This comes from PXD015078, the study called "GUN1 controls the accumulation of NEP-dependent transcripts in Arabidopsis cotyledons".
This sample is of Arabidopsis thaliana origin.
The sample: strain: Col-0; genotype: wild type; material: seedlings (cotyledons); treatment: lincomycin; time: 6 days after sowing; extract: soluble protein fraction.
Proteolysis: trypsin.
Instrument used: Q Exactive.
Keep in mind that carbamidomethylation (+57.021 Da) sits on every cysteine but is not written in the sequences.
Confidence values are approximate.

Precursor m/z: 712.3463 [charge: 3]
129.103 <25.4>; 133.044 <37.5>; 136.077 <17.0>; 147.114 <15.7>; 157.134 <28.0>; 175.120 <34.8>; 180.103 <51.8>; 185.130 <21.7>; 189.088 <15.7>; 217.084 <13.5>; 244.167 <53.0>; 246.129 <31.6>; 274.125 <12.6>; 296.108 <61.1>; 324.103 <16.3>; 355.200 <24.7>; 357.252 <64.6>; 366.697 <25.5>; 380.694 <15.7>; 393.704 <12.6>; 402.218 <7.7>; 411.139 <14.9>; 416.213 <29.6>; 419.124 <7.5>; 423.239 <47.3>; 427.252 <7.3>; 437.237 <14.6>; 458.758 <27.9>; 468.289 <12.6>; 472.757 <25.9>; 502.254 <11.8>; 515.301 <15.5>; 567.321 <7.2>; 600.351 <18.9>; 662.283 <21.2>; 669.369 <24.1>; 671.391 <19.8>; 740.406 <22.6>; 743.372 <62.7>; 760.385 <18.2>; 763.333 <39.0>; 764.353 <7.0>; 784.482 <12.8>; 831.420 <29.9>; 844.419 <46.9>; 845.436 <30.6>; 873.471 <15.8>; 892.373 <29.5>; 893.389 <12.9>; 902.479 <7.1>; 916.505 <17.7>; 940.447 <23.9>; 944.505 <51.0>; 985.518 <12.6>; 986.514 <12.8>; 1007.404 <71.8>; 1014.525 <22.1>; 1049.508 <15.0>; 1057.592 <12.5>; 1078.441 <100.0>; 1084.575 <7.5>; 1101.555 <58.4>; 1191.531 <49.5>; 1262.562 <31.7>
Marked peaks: 147.114: y1 | 244.167: y2 | 502.254: y4 | 662.283: y5 | 763.333: y6 | 892.373: y7 | 1007.404: y8 | 1078.441: y9 | 1191.531: y10 | 1262.562: y11 | 600.351: b5 | 760.385: b6 | 380.694: b6++ | 873.471: b7 | 437.237: b7++ | 944.505: b8 | 472.757: b8++ | 1057.592: b9 | 129.103: y1-H2O | 355.200: y3-H2O | 916.505: a8 | 419.124: internal CEE | 133.044: Imm-C(cam)
Assignment: RKDTVCIALADETCEEPK - very strong
Modifications: only the fixed ones
Molecular formula: C87H147N25O33S2
Calculated monoisotopic mass: 2134.0035 Da
Matched intensity: 41%
Precursor neutral mass: 2134.017 Da
Residues the ladder does not order: R1-V5